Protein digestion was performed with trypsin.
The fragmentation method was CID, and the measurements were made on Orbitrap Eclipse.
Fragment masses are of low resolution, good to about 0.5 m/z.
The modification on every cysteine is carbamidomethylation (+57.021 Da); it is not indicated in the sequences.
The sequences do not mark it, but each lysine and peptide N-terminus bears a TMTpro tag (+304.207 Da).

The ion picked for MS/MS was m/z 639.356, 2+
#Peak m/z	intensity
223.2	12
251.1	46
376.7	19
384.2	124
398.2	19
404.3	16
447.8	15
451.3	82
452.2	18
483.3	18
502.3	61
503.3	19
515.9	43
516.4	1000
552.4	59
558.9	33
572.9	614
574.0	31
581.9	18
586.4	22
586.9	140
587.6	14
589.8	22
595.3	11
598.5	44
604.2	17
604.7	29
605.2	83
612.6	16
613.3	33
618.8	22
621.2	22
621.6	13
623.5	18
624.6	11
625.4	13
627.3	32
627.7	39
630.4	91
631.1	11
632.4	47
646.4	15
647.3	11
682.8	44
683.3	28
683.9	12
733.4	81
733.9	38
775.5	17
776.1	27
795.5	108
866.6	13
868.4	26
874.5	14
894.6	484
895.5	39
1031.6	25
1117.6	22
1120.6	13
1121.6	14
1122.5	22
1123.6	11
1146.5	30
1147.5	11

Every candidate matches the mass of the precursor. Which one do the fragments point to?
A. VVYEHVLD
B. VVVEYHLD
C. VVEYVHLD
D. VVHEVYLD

VVEYVHLD (C). Number of matched b and y ions: 10 for A, 9 for B, 13 for C and 8 for D.

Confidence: 0.99
Matched peaks:
516.4  b6^2
572.9  b7^2
894.6  b5
384.2  y3
795.5  b4
630.4  p-H2O^2
632.4  b3
895.5  b5 isotope
1031.6  b6